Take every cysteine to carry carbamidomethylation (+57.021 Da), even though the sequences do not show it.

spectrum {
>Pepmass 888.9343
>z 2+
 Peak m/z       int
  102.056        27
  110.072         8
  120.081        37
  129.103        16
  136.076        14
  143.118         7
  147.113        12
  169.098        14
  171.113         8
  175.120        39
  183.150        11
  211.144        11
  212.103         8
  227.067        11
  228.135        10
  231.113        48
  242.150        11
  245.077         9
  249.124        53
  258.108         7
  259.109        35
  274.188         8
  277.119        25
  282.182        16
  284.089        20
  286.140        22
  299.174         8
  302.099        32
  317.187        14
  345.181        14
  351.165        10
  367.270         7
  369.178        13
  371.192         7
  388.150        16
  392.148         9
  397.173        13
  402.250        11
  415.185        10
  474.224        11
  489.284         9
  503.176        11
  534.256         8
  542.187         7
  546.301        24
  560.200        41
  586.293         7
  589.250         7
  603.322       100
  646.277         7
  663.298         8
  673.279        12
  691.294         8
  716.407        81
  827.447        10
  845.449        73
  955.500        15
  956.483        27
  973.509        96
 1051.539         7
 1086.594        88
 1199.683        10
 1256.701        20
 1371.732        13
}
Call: EFEDGLLQELGGSGAVR (90%)
Monoisotopic mass: 1775.8690 Da
Bonds covered: 14 of 16
Protein: NADH:ubiquinone oxidoreductase 20.1kD subunit (nuo20.1, Q7S0L7)
Residues: 152-168
Species: Neurospora crassa
Peak annotations: 102.056 -> a1, 120.081 -> F immonium, 143.118 -> internal-GL-CO, 171.113 -> internal-GL, 175.120 -> y1, 227.067 -> internal-ED-H2O, 228.135 -> internal-LGG, 242.150 -> internal-LQ, 245.077 -> internal-ED, 249.124 -> a2, 258.108 -> internal-QE, 259.109 -> b2-H2O, 274.188 -> y2, 277.119 -> b2, 284.089 -> internal-EDG-H2O, 286.140 -> internal-DGL, 302.099 -> internal-EDG, 371.192 -> internal-LQE, 388.150 -> b3-H2O, 392.148 -> internal-FED, 402.250 -> y4, 415.185 -> internal-EDGL, 489.284 -> y5, 503.176 -> b4-H2O, 546.301 -> y6, 560.200 -> b5-H2O, 586.293 -> y7-NH3, 603.322 -> y7, 663.298 -> a6, 673.279 -> b6-H2O, 691.294 -> b6, 716.407 -> y8, 827.447 -> y9-H2O, 845.449 -> y9, 955.500 -> y10-H2O, 956.483 -> y10-NH3, 973.509 -> y10, 1086.594 -> y11, 1199.683 -> y12, 1256.701 -> y13, 1371.732 -> y14

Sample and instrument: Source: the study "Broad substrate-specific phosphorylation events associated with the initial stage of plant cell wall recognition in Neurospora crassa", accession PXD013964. organism=Neurospora crassa. The study asks how Neurospora crassa changes protein phosphorylation in the first minutes after sensing plant cell wall-related sugars. Sucrose-grown wild-type mycelium was starved briefly, then shifted for 2 min to D-galacturonic acid plus L-rhamnose, D-glucose, D-xylose, cellobiose or glucomannodextrins, or kept for 1 h without carbon, with 4 biological replicates. Global proteome and IMAC-enriched phosphoproteome were measured label-free. Sample conditions: strain: FGSC 2489; genotype: wild type; medium: Vogel's salts, pre-grown on 2% sucrose; treatment: cellobiose; dose: 0.5%; time: 2 minute. Digestion enzyme: trypsin. The measurements were made on Q Exactive.